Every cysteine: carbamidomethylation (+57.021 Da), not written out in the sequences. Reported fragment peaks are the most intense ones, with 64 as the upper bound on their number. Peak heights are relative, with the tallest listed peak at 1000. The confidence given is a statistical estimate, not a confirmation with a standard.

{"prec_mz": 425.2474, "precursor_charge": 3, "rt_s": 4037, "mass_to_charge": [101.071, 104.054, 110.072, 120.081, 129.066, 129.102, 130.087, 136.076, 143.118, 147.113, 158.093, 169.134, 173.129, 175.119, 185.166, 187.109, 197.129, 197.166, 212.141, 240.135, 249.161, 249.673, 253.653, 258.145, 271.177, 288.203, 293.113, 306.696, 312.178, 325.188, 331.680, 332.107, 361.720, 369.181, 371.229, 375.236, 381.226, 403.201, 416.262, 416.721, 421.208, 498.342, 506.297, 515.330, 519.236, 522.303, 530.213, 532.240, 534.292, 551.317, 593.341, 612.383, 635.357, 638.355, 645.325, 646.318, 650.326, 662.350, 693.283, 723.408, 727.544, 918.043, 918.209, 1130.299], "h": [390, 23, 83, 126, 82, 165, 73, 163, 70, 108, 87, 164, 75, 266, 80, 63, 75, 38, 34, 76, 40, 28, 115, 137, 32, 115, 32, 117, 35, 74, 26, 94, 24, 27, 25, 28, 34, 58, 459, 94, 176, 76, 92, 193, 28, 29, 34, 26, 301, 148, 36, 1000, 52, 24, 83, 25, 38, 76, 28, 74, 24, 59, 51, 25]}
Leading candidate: KEYIQPVQLR
Reliability: secure
Formula: C58H96N16O16 | Calculated mass: 1272.7190 Da | Intensity explained: 65% | Cleavages seen: 8 of 9 | Precursor neutral mass: 1272.720 Da | Order taken from the database: K1-E2
Labelled peaks: 101.071 is imm. Q, 136.076 is imm. Y, 158.093 is y1-NH3, 169.134 is internal-PV-CO, 175.119 is y1, 197.129 is internal-PV, 240.135 is b2-H2O, 258.145 is b2, 271.177 is y2-NH3, 288.203 is y2, 293.113 is internal-EY, 306.696 is y5²⁺, 325.188 is internal-QPV, 331.680 is b5²⁺, 403.201 is b3-H2O, 416.262 is y3, 421.208 is b3, 506.297 is a4, 515.330 is y4, 534.292 is b4, 612.383 is y5, 645.325 is b5-NH3, 662.350 is b5, 723.408 is y6-NH3

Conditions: Derived from Homo sapiens. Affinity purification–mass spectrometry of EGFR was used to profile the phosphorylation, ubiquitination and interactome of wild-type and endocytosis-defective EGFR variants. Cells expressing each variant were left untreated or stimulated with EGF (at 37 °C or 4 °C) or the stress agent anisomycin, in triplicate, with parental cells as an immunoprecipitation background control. EGFR immunoprecipitation from cell lysates, digestion, LC-MS/MS on a Q Exactive for phosphorylation, ubiquitination and interactor analysis. The sample: material: cells; extract: EGFR immunoprecipitate; method: AP-MS, Q Exactive. The proteins underwent trypsin digestion. Peptide fragmentation: HCD.